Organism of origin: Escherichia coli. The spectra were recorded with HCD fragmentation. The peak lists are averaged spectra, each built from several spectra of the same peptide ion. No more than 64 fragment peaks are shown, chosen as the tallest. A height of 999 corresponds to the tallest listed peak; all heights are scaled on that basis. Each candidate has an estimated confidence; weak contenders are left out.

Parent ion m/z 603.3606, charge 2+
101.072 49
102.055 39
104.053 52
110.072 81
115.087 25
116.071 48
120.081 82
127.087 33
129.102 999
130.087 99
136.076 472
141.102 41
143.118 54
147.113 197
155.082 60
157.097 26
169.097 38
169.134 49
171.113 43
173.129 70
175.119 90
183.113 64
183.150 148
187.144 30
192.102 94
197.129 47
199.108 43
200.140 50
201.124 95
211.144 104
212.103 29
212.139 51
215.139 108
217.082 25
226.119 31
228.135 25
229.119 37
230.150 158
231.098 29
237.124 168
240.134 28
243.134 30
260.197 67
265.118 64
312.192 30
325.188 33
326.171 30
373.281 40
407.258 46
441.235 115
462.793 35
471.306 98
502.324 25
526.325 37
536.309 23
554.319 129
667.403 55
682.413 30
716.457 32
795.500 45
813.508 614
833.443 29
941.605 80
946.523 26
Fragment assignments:
102.055 immonium E
129.102 y1-H2O
130.087 y1-NH3
136.076 immonium Y
147.113 y1
237.124 a2
260.197 y2
265.118 b2
312.192 internal PIT
373.281 y3
407.258 y7++
441.235 internal PITE
462.793 y8-NH3++
471.306 y8++
502.324 y4
554.319 internal PITEL
667.403 internal PITELL
716.457 y6
795.500 y7-H2O
813.508 y7
833.443 b7
941.605 y8
946.523 b8
Assignment: YTKPITELLK - secure, 99%
Monoisotopic mass: 1204.7067 Da; Share of listed intensity explained: 61%; Cleavages seen: 7 of 9